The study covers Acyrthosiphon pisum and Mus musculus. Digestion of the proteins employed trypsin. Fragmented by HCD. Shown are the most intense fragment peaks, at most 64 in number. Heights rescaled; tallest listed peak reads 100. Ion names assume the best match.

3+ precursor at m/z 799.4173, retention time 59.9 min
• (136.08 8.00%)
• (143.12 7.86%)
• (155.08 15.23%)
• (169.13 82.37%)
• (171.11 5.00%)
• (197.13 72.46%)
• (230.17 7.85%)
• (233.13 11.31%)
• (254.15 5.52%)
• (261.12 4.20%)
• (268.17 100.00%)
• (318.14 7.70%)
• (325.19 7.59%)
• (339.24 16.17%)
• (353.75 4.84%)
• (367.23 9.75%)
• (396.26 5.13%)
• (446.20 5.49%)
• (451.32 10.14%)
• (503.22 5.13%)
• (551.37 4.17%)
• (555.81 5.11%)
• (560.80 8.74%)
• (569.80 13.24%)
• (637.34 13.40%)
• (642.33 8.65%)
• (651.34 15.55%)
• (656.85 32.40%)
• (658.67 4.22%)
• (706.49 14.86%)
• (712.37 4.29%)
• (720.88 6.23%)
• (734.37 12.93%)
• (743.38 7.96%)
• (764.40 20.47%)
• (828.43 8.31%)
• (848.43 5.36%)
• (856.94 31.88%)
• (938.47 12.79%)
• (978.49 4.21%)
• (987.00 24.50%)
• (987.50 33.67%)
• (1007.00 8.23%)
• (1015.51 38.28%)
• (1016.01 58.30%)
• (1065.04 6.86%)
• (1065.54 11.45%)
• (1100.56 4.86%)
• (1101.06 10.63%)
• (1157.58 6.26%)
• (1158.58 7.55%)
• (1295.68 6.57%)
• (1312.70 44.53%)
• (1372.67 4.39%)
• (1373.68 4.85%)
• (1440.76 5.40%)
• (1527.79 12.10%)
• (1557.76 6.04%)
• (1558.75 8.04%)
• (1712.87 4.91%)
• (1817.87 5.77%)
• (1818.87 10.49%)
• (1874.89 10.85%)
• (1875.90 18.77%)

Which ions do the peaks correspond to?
[(268.17, "b3"), (169.13, "a2"), (197.13, "b2"), (1016.01, "y15²⁺ 13C"), (1312.70, "y8"), (1015.51, "y15²⁺"), (987.50, "y14²⁺ 13C"), (656.85, "y8²⁺"), (856.94, "y12²⁺"), (987.00, "y14²⁺"), (764.40, "y10²⁺"), (339.24, "a4"), (155.08, "GP internal"), (706.49, "y3"), (938.47, "y13²⁺"), (1527.79, "y10"), (1065.54, "y16²⁺ 13C"), (233.13, "PY-CO internal"), (1101.06, "y17²⁺ 13C"), (451.32, "y1"), (367.23, "b4"), (828.43, "y11²⁺"), (1007.00, "y15-NH3²⁺"), (136.08, "Imm-Y"), (143.12, "VA-CO internal"), (318.14, "GPY internal"), (325.19, "AVGP internal"), (1065.04, "y16²⁺"), (1295.68, "y8-NH3"), (720.88, "y9²⁺"), (254.15, "VGP internal"), (446.20, "PYGQ internal"), (1440.76, "y9"), (848.43, "y12-NH3²⁺"), (555.81, "y6-H2O²⁺"), (171.11, "VA internal"), (1712.87, "y12"), (1100.56, "y17²⁺"), (353.75, "y3²⁺"), (712.37, "y9-NH3²⁺"), (978.49, "y14-NH3²⁺"), (261.12, "PY internal")]

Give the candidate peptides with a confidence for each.
1. PVAVGPYGQSQPSC[Carbamidomethyl]FDRVK[TMTpro] (prob. 0.99)